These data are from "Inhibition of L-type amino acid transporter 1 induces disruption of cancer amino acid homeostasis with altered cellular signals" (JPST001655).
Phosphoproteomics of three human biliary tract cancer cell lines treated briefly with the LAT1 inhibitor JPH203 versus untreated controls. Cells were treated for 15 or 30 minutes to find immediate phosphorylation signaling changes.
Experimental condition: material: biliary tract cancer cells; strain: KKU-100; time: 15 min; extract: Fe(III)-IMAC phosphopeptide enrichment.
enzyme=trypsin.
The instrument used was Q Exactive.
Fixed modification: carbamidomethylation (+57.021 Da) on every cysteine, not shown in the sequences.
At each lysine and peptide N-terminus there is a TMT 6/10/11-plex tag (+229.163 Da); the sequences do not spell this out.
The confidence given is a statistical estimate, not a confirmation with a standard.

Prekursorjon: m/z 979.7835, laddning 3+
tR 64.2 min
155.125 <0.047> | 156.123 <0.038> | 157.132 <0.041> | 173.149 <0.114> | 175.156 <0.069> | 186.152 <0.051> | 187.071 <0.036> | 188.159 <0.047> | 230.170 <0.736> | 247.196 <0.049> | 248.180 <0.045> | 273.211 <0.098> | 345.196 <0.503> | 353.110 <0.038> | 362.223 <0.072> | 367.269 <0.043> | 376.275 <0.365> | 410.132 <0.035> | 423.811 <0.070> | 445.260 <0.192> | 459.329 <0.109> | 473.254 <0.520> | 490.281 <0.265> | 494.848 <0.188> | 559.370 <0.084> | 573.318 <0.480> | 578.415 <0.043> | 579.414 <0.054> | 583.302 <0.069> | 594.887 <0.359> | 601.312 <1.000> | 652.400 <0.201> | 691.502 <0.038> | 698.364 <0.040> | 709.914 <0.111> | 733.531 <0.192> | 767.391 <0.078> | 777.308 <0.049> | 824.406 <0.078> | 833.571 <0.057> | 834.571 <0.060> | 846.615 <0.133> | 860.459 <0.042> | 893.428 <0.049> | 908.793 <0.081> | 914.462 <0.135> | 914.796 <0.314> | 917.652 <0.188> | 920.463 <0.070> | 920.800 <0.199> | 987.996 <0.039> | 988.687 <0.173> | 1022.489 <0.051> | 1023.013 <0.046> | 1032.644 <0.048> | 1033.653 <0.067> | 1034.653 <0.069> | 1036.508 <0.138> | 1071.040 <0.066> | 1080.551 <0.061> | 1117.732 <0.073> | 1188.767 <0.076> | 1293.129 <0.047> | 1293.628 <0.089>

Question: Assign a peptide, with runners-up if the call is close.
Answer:
* DQQPS[Phospho]GS[Phospho]EGEDDDAEAALKK [near certain]

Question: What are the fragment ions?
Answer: 187.071 -> int(EG); 230.170 -> tag ion; 345.196 -> b1; 367.269 -> y2++; 376.275 -> y1; 423.811 -> y3++; 445.260 -> a2; 459.329 -> y4++; 473.254 -> b2; 494.848 -> y5++; 559.370 -> y6++; 573.318 -> a3; 583.302 -> b3-H2O; 594.887 -> y7++; 601.312 -> b3; 652.400 -> y8++; 698.364 -> b4; 709.914 -> y9++; 733.531 -> y2; 767.391 -> b5-H3PO4; 824.406 -> b6-H3PO4; 846.615 -> y3; 860.459 -> y12++; 917.652 -> y4; 987.996 -> y15-H3PO4++; 988.687 -> y5; 1117.732 -> y6; 1188.767 -> y7

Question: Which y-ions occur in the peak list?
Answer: y1, y2, y3, y4, y5, y6, y7, y8, y9 and y12.

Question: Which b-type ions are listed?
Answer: b1, b2, b3 and b4.